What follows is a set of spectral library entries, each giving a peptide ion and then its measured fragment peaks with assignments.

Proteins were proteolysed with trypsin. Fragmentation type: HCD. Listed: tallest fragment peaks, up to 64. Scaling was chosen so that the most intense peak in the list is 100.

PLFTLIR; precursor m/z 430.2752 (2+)
120.081 5 immonium F
156.113 1
158.093 2 y1-NH3
175.119 19 y1
183.149 76 a2
187.144 1 internal-TL-CO
199.180 2 internal-LI-CO
211.144 21 b2
215.139 2 internal-TL
221.128 2 internal-FT-CO
227.176 2 internal-LI
227.273 3
231.113 2 internal-FT-H2O
233.165 3 internal-LF-CO
249.124 3 internal-FT
261.160 1 internal-LF
271.177 8 y2-NH3
288.203 3 y2
344.197 8 internal-LFT-H2O
358.213 2 b3
362.207 6 internal-LFT
384.261 4 y3-NH3
401.287 5 y3
441.249 1 b4-H2O
447.296 2
457.281 1
458.307 1
475.292 2 internal-LFTL
484.323 1 y4-H2O
485.308 2 y4-NH3
502.335 24 y4
605.375 3
631.394 6 y5-H2O
632.375 3 y5-NH3
649.403 100 y5
718.461 1
744.480 3 y6-H2O
745.461 1 y6-NH3
762.487 60 y6
Posterior probability: 0.99

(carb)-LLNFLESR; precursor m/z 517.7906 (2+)
102.055 3 immonium E
104.053 3
110.071 6
112.087 3 immonium R-NH3
115.086 3
120.081 22 immonium F
129.102 94 a1
132.102 3
136.076 12
143.118 8
157.097 57 b1
158.092 5 y1-NH3
171.113 6
173.129 32
175.119 17 y1
183.113 4
185.165 2
199.181 22
200.140 3 internal-LN-CO
201.123 6
225.160 8
227.176 10
227.276 9
228.134 12 internal-LN
233.165 3 internal-FL-CO
234.124 8 internal-NF-CO
244.140 6 y2-H2O
245.124 6 y2-NH3
254.150 2
261.159 2 internal-FL
262.120 5 internal-NF
262.151 33 y2
270.181 11 b2
330.180 3
341.219 6
356.157 3
367.197 3 b3-NH3
373.183 3 y3-H2O
374.167 3 y3-NH3
375.203 9 internal-LNF
384.224 4 b3
391.193 25 y3
443.265 3
487.254 2 y4-NH3
504.278 37 y4
505.242 3
618.328 12
651.346 46 y5
661.333 2
721.319 6
728.362 6
731.335 2
747.379 3 y6-H2O
748.362 25 y6-NH3
765.389 100 y6
776.357 8
825.495 5
834.400 23
861.448 18 y7-NH3
875.432 5
878.473 58 y7
889.448 5
938.577 4
1009.613 4
Posterior probability: 0.90

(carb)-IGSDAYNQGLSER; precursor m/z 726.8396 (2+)
109.906 5
110.071 10
129.102 100 a1
136.076 81 immonium Y
143.118 6 internal-GL-CO
143.955 4
157.097 29 b1
157.133 4
171.113 10 internal-GL
175.119 16 y1
181.175 4
197.824 4
207.113 5
214.119 15 b2
227.269 24
227.285 11
242.078 7
249.160 62
258.144 4 internal-GLS
274.104 8 internal-SDA
277.155 38
278.116 4 internal-YN
289.187 5
301.150 6 b3
331.125 18 internal-GSDA
342.143 4
373.173 14
391.193 34 y3
398.166 7 b4-H2O
399.153 5
416.178 15 b4
426.200 5
448.182 5
487.214 7 b5
504.277 8 y4
555.559 4
555.618 4
561.300 39 y5
610.318 5
663.283 6
671.355 6
672.332 8 y6-NH3
689.357 22 y6
724.323 5
786.372 9 y7-NH3
797.375 5
803.401 74 y7
897.428 12
898.435 22
949.433 6 y8-NH3
966.464 61 y8
969.236 4
1011.517 10
1020.476 5 y9-NH3
1037.503 39 y9
1081.919 5
1152.531 28 y10
1162.222 5
1174.584 8
1175.583 11
1239.558 12 y11
1278.572 8 b12
1279.560 5 y12-NH3
1296.583 76 y12
Posterior probability: 0.85

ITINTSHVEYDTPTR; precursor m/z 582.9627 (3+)
101.071 5
110.071 53 immonium H
120.081 5
129.102 5
136.076 11 immonium Y
142.123 30
143.118 6
152.107 6
169.134 10
175.119 25 y1
187.144 100 a2
188.103 5 internal-NT-CO
197.104 5 internal-SH-CO
197.129 18 b2-H2O
198.087 6 internal-NT-H2O
209.140 9 internal-HV-CO
215.139 41 b2
216.098 13 internal-NT
225.099 12 internal-SH
228.135 11 internal-IN
237.135 9 internal-HV
311.171 5 internal-TIN-H2O
324.168 6 internal-SHV
326.146 7 internal-TSH
329.182 10 internal-TIN
356.193 26 y3-NH3
373.220 22 y3
422.179 6
430.242 11
440.189 10 internal-NTSH
451.231 5
474.268 80 y4
525.279 7
535.263 4
539.258 7
553.274 7
559.268 31 y9²⁺
566.330 4
589.295 15 y5
602.784 14 y10²⁺
636.313 5
652.343 7
653.307 13 y11²⁺
654.321 6
668.301 5
701.324 11 y12-H2O²⁺
701.818 13 y12-NH3²⁺
710.330 38 y12²⁺
752.358 36 y6
753.374 6
757.867 5 y13-H2O²⁺
766.872 25 y13²⁺
808.391 5 y14-H2O²⁺
817.395 21 y14²⁺
863.390 6 y7-H2O
881.401 85 y7
946.394 5
980.470 73 y8
1059.474 5
1117.529 36 y9
1160.524 6
1204.562 24 y10
1305.609 13 y11
1419.653 11 y12
Posterior probability: 0.99

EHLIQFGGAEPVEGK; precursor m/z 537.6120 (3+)
101.071 23 immonium Q
102.055 22 a1
110.071 5 immonium H
120.081 100 immonium F
129.066 10 internal-GA
129.102 8 y1-H2O
130.086 3 y1-NH3
141.066 3
147.113 5 y1
169.134 14 internal-PV-CO
173.092 4 internal-AE-CO
186.088 5 internal-GGA
186.124 3 y2-H2O
197.129 12 internal-PV
201.087 9 internal-AE
204.135 21 y2
205.097 3 internal-FG
221.103 2
224.140 4
227.276 2
229.119 3 internal-VE
231.113 4
233.145 4
249.099 14 b2-H2O
251.150 3 internal-HL
258.108 3 internal-GAE
262.119 4 internal-FGG
265.153 14 y5²⁺
267.109 32 b2
280.166 3
311.172 6 b5²⁺
315.132 3 internal-GGAE
315.167 24 y3-H2O
326.172 15 internal-EPV
333.177 27 y3
362.182 13 b3-H2O
380.193 52 b3
383.193 4 internal-PVEG
392.229 3
401.203 3
413.218 3 b7²⁺
432.246 9 y4
447.272 5
465.284 4 a4
475.267 7 b4-H2O
492.293 5 internal-HLIQ
493.277 23 b4
510.304 9
511.291 3 y5-H2O
529.299 79 y5
593.340 3 a5
603.325 8 b5-H2O
621.336 29 b5
640.336 14 y6-H2O
658.342 9 y6
729.380 5 y7
768.401 5 b6
786.401 17 y8
825.418 3
843.421 19 y9
865.423 3 b8-NH3
882.448 12 b8
953.484 5 b9
990.489 4 y10
Posterior probability: 0.99

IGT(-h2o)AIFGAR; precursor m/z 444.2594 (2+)
112.087 2 immonium R-NH3
115.087 3
120.081 5 immonium F
127.087 5 internal-T(-h2o)A-CO
136.076 2
141.066 3 internal-GT(-h2o)
155.082 10 internal-T(-h2o)A
157.134 3 internal-AI-CO
158.093 5 y1-NH3
169.134 4
171.113 2 b2
173.129 5
175.119 17 y1
183.149 5
184.108 30
185.129 2 internal-AI
197.129 2
199.181 2
201.124 3
211.144 2
212.103 36 internal-GT(-h2o)A
224.140 3
225.627 2 y4²⁺
226.155 2 a3
227.268 3
227.284 3
229.130 3 y2-NH3
236.140 2 b3-H2O
240.171 2
246.156 2 y2
268.166 9 internal-T(-h2o)AI
280.166 2
281.161 3
286.152 7 y3-NH3
297.193 32 a4
303.178 25 y3
318.182 2 internal-IFG
325.188 20 b4
330.696 3
359.206 12 y7²⁺
378.711 1 y8-H2O²⁺
387.717 51 y8²⁺
410.276 3
433.221 9 y4-NH3
450.247 100 y4
472.256 5
476.248 2
488.283 2
563.331 58 y5
573.313 2
575.317 3
587.351 2
634.368 21 y6
644.351 1
660.347 3
661.388 1
674.382 2
686.421 3
692.374 3
713.374 7
730.401 3
757.405 2 y8-NH3
774.426 69 y8
791.445 2
Posterior probability: 0.90